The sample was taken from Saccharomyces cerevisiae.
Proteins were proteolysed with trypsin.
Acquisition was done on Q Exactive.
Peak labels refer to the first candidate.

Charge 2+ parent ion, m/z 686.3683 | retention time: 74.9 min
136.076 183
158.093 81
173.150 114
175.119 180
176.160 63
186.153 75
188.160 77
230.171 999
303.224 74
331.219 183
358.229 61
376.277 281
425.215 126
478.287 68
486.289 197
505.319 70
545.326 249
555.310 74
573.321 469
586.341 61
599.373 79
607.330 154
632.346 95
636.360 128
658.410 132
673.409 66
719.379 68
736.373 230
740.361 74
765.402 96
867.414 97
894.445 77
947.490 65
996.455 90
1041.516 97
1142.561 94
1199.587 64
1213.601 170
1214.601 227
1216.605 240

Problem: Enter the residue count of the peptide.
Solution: It has 7 residues.

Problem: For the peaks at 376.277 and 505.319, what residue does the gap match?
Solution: gap=129.042; residue=glutamate (E); residue mass=129.043

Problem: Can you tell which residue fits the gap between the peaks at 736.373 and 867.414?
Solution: The distance between the peaks is 131.041, which fits the residue mass of methionine (M), 131.040.

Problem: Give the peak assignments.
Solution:
230.171,tag ion
303.224,a1
331.219,b1
376.277,y1
478.287,b2
505.319,y2
607.330,b3
636.360,y3
736.373,b4
765.402,y4
867.414,b5
894.445,y5
996.455,b6
1041.516,y6

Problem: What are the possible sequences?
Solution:
- (tmt)-TFEEMEK(tmt) 0.99

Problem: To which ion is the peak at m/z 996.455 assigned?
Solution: m/z 996.455 corresponds to b6, i.e. the first 6 residues (TFEEME), charge 1+.